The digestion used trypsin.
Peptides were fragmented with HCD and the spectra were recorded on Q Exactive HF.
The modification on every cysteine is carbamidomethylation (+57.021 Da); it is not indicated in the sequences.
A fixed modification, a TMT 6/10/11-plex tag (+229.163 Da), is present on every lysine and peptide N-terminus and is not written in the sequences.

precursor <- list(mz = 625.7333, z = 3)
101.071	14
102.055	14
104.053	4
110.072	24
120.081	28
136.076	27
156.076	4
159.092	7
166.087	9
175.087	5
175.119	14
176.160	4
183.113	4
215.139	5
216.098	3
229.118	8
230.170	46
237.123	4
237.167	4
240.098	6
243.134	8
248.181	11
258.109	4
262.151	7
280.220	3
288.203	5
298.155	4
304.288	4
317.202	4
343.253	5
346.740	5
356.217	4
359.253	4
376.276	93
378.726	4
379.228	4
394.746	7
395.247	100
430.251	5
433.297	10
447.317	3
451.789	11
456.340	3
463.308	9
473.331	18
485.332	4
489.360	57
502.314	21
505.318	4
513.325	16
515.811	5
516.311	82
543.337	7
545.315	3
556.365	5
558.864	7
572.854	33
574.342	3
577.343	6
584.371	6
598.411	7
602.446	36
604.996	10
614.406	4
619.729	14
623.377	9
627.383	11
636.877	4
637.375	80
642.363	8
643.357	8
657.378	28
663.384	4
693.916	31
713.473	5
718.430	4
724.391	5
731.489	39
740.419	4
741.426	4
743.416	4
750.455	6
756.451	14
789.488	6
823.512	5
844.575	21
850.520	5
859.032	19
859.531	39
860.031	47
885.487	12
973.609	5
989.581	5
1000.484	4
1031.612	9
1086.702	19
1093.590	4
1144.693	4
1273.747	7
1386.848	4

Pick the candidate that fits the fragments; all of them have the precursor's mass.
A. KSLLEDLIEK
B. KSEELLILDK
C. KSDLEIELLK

The answer is C.

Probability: 98%
Fragment annotation:
* 102.055 = Imm-E
* 215.139 = int. LE-CO
* 229.118 = int. DL
* 230.170 = tag ion
* 243.134 = int. LE
* 356.217 = int. LEI
* 359.253 = y1-NH3
* 376.276 = y1
* 395.247 = b3²⁺
* 451.789 = b4²⁺
* 489.360 = y2
* 516.311 = b5²⁺
* 572.854 = b6²⁺
* 602.446 = y3
* 619.729 = precursor-H2O³⁺
* 637.375 = b7²⁺
* 693.916 = b8²⁺
* 713.473 = y4-H2O
* 731.489 = y4
* 750.455 = b9²⁺
* 789.488 = b3
* 844.575 = y5
* 973.609 = y6
* 1031.612 = b5
* 1086.702 = y7
* 1144.693 = b6
* 1273.747 = b7